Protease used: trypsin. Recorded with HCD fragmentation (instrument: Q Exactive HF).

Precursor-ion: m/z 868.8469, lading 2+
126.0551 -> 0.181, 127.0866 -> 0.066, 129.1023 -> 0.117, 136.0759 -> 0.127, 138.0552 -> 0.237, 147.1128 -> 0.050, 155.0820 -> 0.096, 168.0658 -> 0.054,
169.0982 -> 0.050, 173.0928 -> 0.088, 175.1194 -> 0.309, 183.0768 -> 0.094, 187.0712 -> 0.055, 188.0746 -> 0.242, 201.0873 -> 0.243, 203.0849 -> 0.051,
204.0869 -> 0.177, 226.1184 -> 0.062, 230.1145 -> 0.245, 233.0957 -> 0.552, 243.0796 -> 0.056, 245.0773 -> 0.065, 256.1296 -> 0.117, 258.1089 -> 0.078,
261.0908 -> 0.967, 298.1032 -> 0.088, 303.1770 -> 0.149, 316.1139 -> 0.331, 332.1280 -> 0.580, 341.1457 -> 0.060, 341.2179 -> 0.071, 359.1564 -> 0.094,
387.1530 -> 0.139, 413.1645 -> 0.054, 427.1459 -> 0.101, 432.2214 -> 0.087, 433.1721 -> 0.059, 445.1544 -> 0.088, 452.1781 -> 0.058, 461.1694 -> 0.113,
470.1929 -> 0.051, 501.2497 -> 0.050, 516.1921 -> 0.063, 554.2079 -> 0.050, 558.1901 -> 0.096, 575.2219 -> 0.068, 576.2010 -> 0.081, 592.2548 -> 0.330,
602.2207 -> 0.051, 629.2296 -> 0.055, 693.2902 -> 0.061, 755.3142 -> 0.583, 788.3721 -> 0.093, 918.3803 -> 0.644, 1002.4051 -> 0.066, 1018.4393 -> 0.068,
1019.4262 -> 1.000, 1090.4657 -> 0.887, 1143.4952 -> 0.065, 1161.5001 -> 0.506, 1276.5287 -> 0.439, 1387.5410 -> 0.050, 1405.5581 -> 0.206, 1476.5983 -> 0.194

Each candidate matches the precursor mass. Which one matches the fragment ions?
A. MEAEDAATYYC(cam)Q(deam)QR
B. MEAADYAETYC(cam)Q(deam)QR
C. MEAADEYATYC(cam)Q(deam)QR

Option: A; peptide: MEAEDAATYYC(cam)Q(deam)QR. In terms of matched b and y ions, the counts are 16 for A, 9 for B and 10 for C.

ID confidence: fairly high, 90%
Other possibilities: MEAEDAATYYC(cam)QQ(deam)R, very low, 5%
Assigned peaks (top candidate):
175.1194  y1
303.1770  y2
432.2214  y3
592.2548  y4
755.3142  y5
918.3803  y6
1019.4262  y7
1090.4657  y8
1161.5001  y9
1276.5287  y10
1405.5581  y11
1476.5983  y12
261.0908  b2
332.1280  b3
461.1694  b4
576.2010  b5
575.2219  y4-NH3
1002.4051  y7-NH3
1143.4952  y9-H2O
243.0796  b2-H2O
558.1901  b5-H2O
629.2296  b6-H2O
233.0957  a2
155.0820  internal AT-H2O
173.0928  internal AT
183.0768  internal EA-H2O
187.0712  internal DA
201.0873  internal EA
230.1145  internal Q(deam)Q-CO
245.0773  internal ED
258.1089  internal Q(deam)Q
298.1032  internal AED-H2O
316.1139  internal AED
359.1564  internal DAAT
387.1530  internal AEDA
445.1544  internal EAED
136.0759  Y immonium